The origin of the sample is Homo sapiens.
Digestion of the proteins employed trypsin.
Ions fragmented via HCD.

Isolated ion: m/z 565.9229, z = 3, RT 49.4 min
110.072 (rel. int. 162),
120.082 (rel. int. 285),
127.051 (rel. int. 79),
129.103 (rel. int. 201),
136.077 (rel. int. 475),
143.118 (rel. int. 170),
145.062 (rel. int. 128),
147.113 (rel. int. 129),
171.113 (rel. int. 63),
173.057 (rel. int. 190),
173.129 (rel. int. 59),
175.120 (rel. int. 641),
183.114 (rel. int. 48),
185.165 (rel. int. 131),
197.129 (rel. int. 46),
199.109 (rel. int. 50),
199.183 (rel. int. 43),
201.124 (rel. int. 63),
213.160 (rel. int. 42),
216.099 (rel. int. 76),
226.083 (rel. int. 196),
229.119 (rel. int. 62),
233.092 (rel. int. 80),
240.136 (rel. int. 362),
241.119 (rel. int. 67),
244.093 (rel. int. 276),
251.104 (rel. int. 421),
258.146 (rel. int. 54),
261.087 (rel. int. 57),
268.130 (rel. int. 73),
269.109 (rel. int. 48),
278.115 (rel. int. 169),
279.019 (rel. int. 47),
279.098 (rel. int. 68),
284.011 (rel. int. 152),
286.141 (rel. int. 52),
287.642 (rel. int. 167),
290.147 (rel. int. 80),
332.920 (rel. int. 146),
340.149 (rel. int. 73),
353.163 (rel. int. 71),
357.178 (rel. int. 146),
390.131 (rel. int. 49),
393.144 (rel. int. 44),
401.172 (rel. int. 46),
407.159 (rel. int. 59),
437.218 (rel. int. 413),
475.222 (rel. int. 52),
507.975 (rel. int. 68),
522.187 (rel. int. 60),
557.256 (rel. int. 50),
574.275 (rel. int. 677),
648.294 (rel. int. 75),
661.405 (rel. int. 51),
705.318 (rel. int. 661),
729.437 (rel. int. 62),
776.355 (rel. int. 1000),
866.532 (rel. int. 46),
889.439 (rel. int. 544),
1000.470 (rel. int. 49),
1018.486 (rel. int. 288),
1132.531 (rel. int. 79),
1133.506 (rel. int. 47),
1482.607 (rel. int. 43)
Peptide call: N(+0.98)GLDYNELAMHFDR 99%
Modifications: deamidation on N1
Formula: C73H106N20O25S
Share of listed intensity explained: 79%
Bond coverage: 12 of 13
Protein match: TBC1 domain family member 25 (TBC1D25, Q3MII6)
Residues whose order the peaks leave open: N1-G2
Ions assigned:
| m/z | ion |
|---|---|
| 110.072 | H immonium |
| 120.082 | F immonium |
| 136.077 | Y immonium |
| 143.118 | int(GL-CO) |
| 145.062 | a2 |
| 171.113 | int(GL) |
| 173.057 | b2 |
| 175.120 | y1 |
| 201.124 | int(LD-CO) |
| 216.099 | int(NE-CO) |
| 226.083 | int(NE-H2O) |
| 229.119 | int(LD) |
| 244.093 | int(NE) |
| 251.104 | int(DY-CO) |
| 258.146 | a3 |
| 268.130 | b3-H2O |
| 269.109 | int(MH) |
| 278.115 | int(YN) |
| 279.098 | int(DY) |
| 286.141 | b3 |
| 287.642 | y4²⁺ |
| 290.147 | y2 |
| 353.163 | y5²⁺ |
| 357.178 | int(NEL) |
| 393.144 | int(DYN) |
| 401.172 | b4 |
| 407.159 | int(YNE) |
| 437.218 | y3 |
| 522.187 | int(DYNE) |
| 557.256 | y4-NH3 |
| 574.275 | y4 |
| 648.294 | y10²⁺ |
| 705.318 | y5 |
| 776.355 | y6 |
| 889.439 | y7 |
| 1000.470 | y8-H2O |
| 1018.486 | y8 |
| 1132.531 | y9 |